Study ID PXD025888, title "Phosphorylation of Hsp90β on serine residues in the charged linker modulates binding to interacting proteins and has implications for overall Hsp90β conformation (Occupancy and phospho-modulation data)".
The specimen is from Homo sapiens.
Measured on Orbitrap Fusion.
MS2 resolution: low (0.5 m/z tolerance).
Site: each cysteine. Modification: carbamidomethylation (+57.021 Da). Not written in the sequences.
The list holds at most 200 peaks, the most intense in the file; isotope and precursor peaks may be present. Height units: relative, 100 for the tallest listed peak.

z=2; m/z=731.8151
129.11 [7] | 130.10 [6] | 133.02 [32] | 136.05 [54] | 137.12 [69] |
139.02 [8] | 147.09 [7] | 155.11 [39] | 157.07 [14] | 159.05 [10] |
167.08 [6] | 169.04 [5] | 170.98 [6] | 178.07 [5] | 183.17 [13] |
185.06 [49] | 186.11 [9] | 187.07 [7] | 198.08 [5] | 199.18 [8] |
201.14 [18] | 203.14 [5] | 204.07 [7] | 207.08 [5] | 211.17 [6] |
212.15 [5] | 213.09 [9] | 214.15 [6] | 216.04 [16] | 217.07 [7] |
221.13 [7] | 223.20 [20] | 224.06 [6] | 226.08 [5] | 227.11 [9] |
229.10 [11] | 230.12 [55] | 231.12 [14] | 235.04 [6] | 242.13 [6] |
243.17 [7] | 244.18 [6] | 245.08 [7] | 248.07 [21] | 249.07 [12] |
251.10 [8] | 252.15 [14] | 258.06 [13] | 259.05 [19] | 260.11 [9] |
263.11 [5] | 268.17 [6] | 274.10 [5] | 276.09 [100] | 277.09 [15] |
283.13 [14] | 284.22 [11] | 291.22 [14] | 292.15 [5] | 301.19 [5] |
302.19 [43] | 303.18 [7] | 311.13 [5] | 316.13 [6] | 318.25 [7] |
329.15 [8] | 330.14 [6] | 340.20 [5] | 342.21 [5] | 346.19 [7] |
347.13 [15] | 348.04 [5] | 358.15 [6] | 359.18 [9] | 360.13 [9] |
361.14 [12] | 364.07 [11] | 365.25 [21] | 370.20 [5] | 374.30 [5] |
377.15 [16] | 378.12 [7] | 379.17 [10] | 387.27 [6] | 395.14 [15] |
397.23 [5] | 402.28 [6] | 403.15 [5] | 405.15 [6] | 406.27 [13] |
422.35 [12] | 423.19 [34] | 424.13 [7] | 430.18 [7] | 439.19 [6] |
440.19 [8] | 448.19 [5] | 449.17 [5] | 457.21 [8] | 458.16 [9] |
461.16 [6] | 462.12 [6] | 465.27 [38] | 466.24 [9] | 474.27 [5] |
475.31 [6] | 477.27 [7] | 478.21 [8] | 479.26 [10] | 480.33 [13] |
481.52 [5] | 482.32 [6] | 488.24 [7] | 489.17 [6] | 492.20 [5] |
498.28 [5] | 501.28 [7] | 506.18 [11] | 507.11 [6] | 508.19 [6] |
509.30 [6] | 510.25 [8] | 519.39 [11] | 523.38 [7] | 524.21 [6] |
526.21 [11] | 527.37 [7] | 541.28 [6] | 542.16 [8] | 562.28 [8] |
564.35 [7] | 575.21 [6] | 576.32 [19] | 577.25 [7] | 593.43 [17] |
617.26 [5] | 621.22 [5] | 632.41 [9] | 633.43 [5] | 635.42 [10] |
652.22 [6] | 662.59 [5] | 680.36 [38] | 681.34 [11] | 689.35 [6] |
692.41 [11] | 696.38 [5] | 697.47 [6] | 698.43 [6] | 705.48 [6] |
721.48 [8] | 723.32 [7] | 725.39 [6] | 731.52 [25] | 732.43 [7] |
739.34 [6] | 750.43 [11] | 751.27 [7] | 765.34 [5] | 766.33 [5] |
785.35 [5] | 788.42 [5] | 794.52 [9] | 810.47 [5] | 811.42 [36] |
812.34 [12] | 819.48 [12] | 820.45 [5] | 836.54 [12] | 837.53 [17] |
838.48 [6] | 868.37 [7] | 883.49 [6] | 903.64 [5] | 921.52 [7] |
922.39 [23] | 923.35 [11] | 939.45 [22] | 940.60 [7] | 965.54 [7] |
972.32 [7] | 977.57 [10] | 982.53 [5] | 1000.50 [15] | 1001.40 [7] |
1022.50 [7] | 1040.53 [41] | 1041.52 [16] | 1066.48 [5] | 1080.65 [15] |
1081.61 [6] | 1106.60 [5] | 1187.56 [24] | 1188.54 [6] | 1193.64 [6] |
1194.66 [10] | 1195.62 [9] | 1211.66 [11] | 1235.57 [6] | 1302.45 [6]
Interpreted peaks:
y(1): 155.11
y(2): 302.19
y(3): 465.27
y(4): 593.43
y(5): 680.36
y(6): 811.42
y(6)^2+: 406.27
y(7): 939.45
y(8): 1040.53
y(9): 1187.56
b(2): 276.09
b(3): 423.19
b(5): 652.22
y(1)-18: 137.12
y(4)-17: 576.32
y(7)-17: 922.39
y(8)-18: 1022.50
b(2)-18: 258.06
b(3)-18: 405.15
b(4)-18: 506.18
b(6)-18: 765.34
a(1): 133.02
a(2): 248.07
a(3): 395.14
immonium Y: 136.05
b(3) M+1: 424.13
y(3) M+1: 466.24
y(4)-17 M+1: 577.25
y(5) M+1: 681.34
y(6) M+1: 812.34
y(7)-17 M+1: 923.35
y(7) M+1: 940.60
y(8) M+1: 1041.52
y(9) M+1: 1188.54
Suggested sequence: CDFTQMSQYFK[+8.0142]
Est. probability: 0.99
PTMs: a heavy SILAC label on K11; Calculated monoisotopic mass: 1461.6148 Da; Intensity explained: 37%; Bonds covered: 9 of 10; Neutral mass: 1461.616 Da; Order not fixed by the main ion series: C1-D2